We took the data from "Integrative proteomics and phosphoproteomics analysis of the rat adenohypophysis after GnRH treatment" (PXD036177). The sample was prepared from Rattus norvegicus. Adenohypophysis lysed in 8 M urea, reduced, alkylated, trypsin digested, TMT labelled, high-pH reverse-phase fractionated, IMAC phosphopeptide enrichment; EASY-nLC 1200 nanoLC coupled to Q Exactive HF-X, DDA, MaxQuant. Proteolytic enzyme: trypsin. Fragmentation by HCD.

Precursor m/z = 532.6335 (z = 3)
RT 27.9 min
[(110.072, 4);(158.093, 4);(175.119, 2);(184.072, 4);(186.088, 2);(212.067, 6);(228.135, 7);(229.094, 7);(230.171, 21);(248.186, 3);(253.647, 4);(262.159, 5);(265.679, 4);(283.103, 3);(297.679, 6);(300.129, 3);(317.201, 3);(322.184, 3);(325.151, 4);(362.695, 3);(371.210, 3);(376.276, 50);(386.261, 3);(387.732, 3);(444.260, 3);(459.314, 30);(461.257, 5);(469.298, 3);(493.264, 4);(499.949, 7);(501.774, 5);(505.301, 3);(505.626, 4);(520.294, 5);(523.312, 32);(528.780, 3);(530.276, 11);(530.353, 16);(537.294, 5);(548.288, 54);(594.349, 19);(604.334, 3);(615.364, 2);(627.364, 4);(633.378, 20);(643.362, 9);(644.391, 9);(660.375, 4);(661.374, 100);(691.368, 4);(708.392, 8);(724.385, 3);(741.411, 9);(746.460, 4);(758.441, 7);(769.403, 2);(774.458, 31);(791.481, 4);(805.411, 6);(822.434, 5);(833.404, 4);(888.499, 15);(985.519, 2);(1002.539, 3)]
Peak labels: internal NA-CO (158.09), internal NA (186.09), internal LN (228.14), internal NN (229.09), tag ion (230.17), y2-NH3++ (253.65), y2++ (262.16), y3-CH4SO++ (265.68), y3++ (297.68), internal NNA (300.13), b1 (317.20), y1 (376.28), y2-CH4SO (459.31), b3 (461.26), y2-H2O (505.30), a4 (520.29), y2 (523.31), b4-H2O (530.28), y3-CH4SO (530.35), b4 (548.29), y3 (594.35), a5 (633.38), b5-H2O (643.36), y4-CH4SO (644.39), b5 (661.37), y4-NH3 (691.37), y4 (708.39), a6 (746.46), y5-CH4SO (758.44), b6 (774.46), y5-NH3 (805.41), y5 (822.43), b7 (888.50), b8-NH3 (985.52), b8 (1002.54)
ID: (tmt)-SSGSLLNNAM(ox)K(tmt)
P(correct): 99%
Mods: a TMT 6/10/11-plex tag on the N-terminus, oxidation on M10 and a TMT 6/10/11-plex tag on K11
Calculated monoisotopic mass: 1594.8754 Da
Bonds covered: 9 of 10
Measured neutral mass: 1594.879 Da